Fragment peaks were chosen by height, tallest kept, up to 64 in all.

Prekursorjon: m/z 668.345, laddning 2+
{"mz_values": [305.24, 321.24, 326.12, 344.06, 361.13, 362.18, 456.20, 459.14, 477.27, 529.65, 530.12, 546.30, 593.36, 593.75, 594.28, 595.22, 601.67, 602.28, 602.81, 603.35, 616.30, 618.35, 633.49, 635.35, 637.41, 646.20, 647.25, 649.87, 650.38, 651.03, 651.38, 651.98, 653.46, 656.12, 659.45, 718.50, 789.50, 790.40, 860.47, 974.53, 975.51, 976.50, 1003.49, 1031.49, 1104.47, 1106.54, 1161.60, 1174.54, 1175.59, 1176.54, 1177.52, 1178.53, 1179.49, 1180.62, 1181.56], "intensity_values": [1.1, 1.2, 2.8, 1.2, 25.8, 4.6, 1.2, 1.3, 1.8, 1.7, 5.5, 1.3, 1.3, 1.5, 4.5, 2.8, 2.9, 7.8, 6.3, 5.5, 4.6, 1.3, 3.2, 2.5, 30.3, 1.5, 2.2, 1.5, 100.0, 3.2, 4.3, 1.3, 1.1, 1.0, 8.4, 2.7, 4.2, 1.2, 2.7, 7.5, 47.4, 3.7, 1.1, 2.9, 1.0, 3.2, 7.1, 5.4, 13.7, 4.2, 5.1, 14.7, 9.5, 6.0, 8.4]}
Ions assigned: 361.13 = y3 +GER | 974.53 = y10 | 647.25 = b4 | 718.50 = b5 +A | 789.50 = b6 +A | 975.51 = b8 +AD | 1161.60 = b10 +GE | 530.12 = y5-NH3 | 659.45 = parent-H2O++ | 976.50 = b8 M+1
Best hit: [+304.2071]-GPSTAAADGER, probability 99%
Modifications: a TMTpro tag on the N-terminus
Formula: C48[13C]7H91N15[15N]2O21
Monoisotopic mass: 1334.6751 Da
Bond coverage: 6 of 10
Order not fixed by the main ion series: P2-T4, A7-D8, G9-E10

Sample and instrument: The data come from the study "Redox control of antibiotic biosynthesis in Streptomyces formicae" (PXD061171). This one is from Streptomyces formicae. The sample: material: whole-cell biomass; medium: SFM agar; time: 5 days growth. Peptides were generated by digestion with trypsin. Acquisition details: instrument Orbitrap Eclipse, fragmentation CID. MS2 resolution: low (0.5 m/z tolerance).